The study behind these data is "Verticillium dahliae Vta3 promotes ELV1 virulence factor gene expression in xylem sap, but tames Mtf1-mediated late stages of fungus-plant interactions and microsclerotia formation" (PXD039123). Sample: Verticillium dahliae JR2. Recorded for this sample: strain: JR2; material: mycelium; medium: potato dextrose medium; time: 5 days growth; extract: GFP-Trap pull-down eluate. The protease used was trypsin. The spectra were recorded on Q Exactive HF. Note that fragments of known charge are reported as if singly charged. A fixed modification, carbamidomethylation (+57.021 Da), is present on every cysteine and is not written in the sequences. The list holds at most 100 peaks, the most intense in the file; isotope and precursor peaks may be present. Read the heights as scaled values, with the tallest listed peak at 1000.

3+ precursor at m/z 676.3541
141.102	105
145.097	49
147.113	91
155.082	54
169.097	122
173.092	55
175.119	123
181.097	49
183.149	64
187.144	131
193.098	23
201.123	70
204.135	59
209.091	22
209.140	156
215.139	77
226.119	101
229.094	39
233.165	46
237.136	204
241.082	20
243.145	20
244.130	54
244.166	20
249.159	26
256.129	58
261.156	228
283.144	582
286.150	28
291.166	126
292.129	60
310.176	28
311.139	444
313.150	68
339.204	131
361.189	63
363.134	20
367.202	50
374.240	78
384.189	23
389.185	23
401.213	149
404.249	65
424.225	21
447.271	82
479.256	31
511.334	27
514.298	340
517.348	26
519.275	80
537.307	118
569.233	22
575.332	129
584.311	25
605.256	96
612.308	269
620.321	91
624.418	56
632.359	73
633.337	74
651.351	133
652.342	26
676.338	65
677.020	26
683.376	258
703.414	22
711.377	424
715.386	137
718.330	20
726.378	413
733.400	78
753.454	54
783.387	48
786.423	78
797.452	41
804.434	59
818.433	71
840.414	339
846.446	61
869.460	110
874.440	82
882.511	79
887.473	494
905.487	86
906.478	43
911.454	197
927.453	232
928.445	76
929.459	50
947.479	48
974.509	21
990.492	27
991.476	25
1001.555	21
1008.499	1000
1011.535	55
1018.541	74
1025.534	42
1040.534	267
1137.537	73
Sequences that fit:
#1 ERPASAVYQNNLFYINK [0.90]
Modified residues: none
Formula: C92H139N25O27
Monoisotopic mass: 2026.0272 Da
Precursor error: +6.5 ppm
Intensity explained: 16%
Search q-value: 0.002
Neutral mass: 2026.040 Da
Residues whose order the peaks leave open: P3-A6, L12-F13
Marked peaks: 147.113 (y1+), 261.156 (y2+), 374.240 (y3+), 537.307 (y4+), 797.452 (y6+), 1025.534 (y8+), 633.337 (y16+++), 286.150 (b2+), 612.308 (b6+), 711.377 (b7+), 874.440 (b8+), 243.145 (y2-H2O+), 244.130 (y2-NH3+), 584.311 (a6+), 846.446 (a8+), 256.129 (PAS internal), 424.225 (LFY internal)
Likely interfering peptide: HVPLQGTATIPAGYTDLSGK, charge 3, m/z 676.02; its peaks: 204.135 (y2+), 237.136 (b2+), 291.166 (y3+), 404.249 (y4+), 447.271 (b4+), 519.275 (y5+), 575.332 (b5+), 620.321 (y6+), 733.400 (b7+), 783.387 (y7+), 804.434 (b8+), 840.414 (y8+), 905.487 (b9+), 1008.499 (y10+)